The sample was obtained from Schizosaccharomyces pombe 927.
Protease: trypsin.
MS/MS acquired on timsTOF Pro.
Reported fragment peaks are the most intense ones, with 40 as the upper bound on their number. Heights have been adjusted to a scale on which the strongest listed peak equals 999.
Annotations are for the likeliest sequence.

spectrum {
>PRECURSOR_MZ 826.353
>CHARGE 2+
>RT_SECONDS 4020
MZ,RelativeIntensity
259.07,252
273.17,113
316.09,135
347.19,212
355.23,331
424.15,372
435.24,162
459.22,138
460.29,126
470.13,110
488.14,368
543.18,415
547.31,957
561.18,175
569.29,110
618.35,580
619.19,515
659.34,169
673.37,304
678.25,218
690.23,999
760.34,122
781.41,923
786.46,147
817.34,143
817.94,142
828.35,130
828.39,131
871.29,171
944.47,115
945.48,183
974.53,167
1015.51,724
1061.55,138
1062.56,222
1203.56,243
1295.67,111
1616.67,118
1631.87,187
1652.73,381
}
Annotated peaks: 690.23 b7-18, 547.31 y5, 781.41 y7, 1015.51 y9, 618.35 y6, 619.19 b6-18, 488.14 b5-18, 259.07 b2-18, 1203.56 y11, 347.19 y3, 871.29 b8, 817.34 precursor-18^2, 944.47 y8
Peptide call: EM[Oxidation]GDGMAYYASLAEK
Chance of being right: 98%
Mods: oxidation on M2 | Elemental formula: C70H106N16O26S2 | Monoisotopic mass: 1650.6906 Da | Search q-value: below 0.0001 | From protein: Squalene synthase (erg9, P36596) | Protein positions: 146-160 | Species: Schizosaccharomyces pombe | Order not shown by the fragments: E1-D4, G5-M6, S11-L12, A13-K15